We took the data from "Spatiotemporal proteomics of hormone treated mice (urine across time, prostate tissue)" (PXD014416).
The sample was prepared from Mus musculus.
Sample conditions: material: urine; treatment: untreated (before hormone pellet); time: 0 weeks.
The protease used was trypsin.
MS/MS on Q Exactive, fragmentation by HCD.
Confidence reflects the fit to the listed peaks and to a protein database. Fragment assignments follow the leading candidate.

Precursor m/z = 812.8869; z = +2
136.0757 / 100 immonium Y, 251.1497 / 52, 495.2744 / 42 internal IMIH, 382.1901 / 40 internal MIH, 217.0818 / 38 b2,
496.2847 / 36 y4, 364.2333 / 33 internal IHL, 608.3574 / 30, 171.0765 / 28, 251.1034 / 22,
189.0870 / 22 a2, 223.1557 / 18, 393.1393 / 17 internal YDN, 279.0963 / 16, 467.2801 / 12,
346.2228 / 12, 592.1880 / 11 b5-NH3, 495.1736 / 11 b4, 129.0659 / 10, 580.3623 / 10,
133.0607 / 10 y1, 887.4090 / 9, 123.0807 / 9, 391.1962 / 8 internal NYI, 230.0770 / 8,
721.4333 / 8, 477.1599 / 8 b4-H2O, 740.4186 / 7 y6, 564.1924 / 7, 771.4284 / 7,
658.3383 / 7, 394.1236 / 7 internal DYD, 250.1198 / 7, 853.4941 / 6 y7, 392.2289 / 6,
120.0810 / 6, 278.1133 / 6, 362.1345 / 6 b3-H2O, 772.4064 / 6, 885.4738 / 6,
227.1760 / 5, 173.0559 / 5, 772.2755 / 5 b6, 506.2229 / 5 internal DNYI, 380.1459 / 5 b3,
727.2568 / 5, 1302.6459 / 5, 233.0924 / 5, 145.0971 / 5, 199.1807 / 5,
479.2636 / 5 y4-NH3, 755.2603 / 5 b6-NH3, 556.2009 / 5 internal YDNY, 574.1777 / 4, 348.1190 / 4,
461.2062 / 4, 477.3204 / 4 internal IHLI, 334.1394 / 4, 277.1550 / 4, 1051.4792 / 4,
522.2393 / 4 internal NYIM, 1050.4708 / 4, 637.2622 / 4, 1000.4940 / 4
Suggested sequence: TDYDNYIMIHLIN (very high, 99%)
Theoretical neutral mass: 1623.7603 Da
Bonds covered: 7 of 12
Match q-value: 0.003
Termini: one end was not made by the enzyme